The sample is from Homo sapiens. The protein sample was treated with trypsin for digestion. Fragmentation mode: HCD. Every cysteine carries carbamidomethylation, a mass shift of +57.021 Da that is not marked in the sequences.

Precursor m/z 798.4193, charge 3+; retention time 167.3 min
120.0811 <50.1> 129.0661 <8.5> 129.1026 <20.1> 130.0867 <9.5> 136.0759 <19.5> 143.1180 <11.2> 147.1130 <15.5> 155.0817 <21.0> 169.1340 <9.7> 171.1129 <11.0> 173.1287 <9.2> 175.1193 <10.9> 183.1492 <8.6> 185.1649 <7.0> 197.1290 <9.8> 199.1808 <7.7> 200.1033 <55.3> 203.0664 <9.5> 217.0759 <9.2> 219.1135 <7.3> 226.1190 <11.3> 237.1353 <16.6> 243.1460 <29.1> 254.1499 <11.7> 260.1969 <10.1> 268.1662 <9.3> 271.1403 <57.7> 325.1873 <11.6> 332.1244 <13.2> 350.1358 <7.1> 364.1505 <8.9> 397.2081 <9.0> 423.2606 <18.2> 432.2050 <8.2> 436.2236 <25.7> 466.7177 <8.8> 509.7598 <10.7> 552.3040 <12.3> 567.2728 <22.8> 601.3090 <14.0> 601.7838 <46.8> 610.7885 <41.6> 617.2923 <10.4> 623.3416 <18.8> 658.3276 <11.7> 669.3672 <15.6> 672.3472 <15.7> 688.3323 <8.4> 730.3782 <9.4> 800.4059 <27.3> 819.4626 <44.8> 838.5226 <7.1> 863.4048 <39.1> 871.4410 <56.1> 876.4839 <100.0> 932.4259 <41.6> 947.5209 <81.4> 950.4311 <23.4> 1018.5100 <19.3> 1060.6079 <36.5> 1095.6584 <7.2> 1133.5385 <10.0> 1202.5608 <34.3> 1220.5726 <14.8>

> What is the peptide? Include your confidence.
(+42.01)-AGAAPYVQAFDSLLAGPVAEYLK (almost certain)

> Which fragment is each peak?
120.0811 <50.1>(Imm-F) 129.0661 <8.5>(int(GA)) 129.1026 <20.1>(y1-H2O) 130.0867 <9.5>(y1-NH3) 136.0759 <19.5>(Imm-Y) 143.1180 <11.2>(int(VA-CO)) 147.1130 <15.5>(y1) 155.0817 <21.0>(int(GP)) 169.1340 <9.7>(int(PV-CO)) 171.1129 <11.0>(int(VA)) 173.1287 <9.2>(n/a) 175.1193 <10.9>(n/a) 183.1492 <8.6>(n/a) 185.1649 <7.0>(n/a) 197.1290 <9.8>(int(PV)) 199.1808 <7.7>(n/a) 200.1033 <55.3>(int(QA)) 203.0664 <9.5>(int(DS)) 217.0759 <9.2>(n/a) 219.1135 <7.3>(int(AF)) 226.1190 <11.3>(int(AGP)) 237.1353 <16.6>(n/a) 243.1460 <29.1>(n/a) 254.1499 <11.7>(int(GPV)) 260.1969 <10.1>(y2) 268.1662 <9.3>(int(PVA)) 271.1403 <57.7>(n/a) 325.1873 <11.6>(int(AGPV)) 332.1244 <13.2>(int(FDS-H2O)) 350.1358 <7.1>(int(FDS)) 364.1505 <8.9>(int(AEY)) 397.2081 <9.0>(int(PVAE)) 423.2606 <18.2>(y3) 432.2050 <8.2>(n/a) 436.2236 <25.7>(n/a) 466.7177 <8.8>(n/a) 509.7598 <10.7>(n/a) 552.3040 <12.3>(y4) 567.2728 <22.8>(n/a) 601.3090 <14.0>(n/a) 601.7838 <46.8>(n/a) 610.7885 <41.6>(n/a) 617.2923 <10.4>(n/a) 623.3416 <18.8>(y5) 658.3276 <11.7>(n/a) 669.3672 <15.6>(n/a) 672.3472 <15.7>(n/a) 688.3323 <8.4>(n/a) 730.3782 <9.4>(n/a) 800.4059 <27.3>(n/a) 819.4626 <44.8>(y7) 838.5226 <7.1>(n/a) 863.4048 <39.1>(n/a) 871.4410 <56.1>(b9) 876.4839 <100.0>(y8) 932.4259 <41.6>(n/a) 947.5209 <81.4>(y9) 950.4311 <23.4>(n/a) 1018.5100 <19.3>(b10) 1060.6079 <36.5>(y10) 1095.6584 <7.2>(n/a) 1133.5385 <10.0>(b11) 1202.5608 <34.3>(b12-H2O) 1220.5726 <14.8>(b12)